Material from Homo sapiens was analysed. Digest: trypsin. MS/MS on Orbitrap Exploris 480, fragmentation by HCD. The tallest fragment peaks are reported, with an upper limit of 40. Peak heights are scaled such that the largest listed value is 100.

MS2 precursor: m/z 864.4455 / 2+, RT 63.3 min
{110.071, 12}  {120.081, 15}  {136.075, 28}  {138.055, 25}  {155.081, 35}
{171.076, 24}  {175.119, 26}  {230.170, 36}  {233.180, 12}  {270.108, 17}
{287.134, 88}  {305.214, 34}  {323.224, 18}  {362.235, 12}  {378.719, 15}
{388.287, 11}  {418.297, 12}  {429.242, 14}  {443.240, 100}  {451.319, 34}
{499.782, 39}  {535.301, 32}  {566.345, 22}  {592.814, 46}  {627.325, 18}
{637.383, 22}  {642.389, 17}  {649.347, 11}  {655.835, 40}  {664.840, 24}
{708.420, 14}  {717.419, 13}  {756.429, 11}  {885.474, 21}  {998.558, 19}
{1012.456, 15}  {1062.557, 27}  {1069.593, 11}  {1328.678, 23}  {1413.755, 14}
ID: (+304.21)-LSHNELADSGIPGN
Match confidence: almost certain
Modifications: a TMTpro tag on the N-terminus
Elemental formula: C67[13C]7H119N19[15N]2O26
Monoisotopic mass: 1726.8811 Da
Error: -2.7 ppm
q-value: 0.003
Protein match: Lumican (LUM, P51884)
Protein's organism: Homo sapiens
Neutral mass: 1726.876 Da
Cleavage: one end was not made by the enzyme
Residues the ladder does not order: S2-H3, S9-G10, P12-N14
Peak annotations:
y3	287.13
b8++	592.81
b10-H2O++	655.84
tag ion	305.21
b7++	535.30
b10++	664.84
b10	1328.68
b5	885.47
b6	998.56
b9-H2O++	627.33
y3-NH3	270.11
b3	642.39
b1	418.30
immonium H	110.07
b4	756.43
b7	1069.59